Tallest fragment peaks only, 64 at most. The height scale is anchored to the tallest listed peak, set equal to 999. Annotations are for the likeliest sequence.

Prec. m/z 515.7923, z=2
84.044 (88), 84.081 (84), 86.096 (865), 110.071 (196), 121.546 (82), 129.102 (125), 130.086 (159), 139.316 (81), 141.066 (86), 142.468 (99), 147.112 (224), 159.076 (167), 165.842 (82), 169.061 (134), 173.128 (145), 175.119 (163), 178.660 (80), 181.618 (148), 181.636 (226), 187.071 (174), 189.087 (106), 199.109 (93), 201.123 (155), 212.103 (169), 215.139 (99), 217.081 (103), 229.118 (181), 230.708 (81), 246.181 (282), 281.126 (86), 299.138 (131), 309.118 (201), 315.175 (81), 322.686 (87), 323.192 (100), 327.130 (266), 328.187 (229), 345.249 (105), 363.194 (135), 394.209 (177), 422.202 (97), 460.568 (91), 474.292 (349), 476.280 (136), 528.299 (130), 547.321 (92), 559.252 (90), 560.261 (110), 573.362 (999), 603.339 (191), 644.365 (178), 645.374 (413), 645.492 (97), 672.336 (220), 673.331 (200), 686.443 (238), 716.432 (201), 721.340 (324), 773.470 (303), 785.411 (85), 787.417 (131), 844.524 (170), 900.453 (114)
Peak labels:
573.36 → y(5)
86.10 → immonium L/I
474.29 → y(4)
773.47 → y(7)
246.18 → y(2)
327.13 → b(4)-18
686.44 → y(6)
328.19 → VEV internal
147.11 → y(1)
229.12 → VE internal
187.07 → b(2)
844.52 → y(8)
159.08 → a(2)
130.09 → y(1)-17
201.12 → SI internal
173.13 → SI-28 internal
169.06 → b(2)-18
129.10 → y(1)-18
345.25 → y(3)
84.04 → immonium E-18
785.41 → b(8)
84.08 → immonium K-17
Proposed sequence: EGASIVEVVK, probability 99%
Formula: C45H79N11O16 | Calculated mass: 1029.5706 Da | Mass error: -0.6 ppm | Cleavages seen: 8 of 9

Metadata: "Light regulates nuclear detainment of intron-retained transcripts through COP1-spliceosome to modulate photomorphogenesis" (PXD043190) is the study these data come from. Sampled organism(s): Arabidopsis thaliana. Sample details: genotype: DCS3 overexpression (HA tag); treatment: immunoprecipitation bait DCS3 (HA tag). Proteins were subjected to digestion with trypsin. The instrument was Orbitrap Fusion, and the fragmentation method was HCD.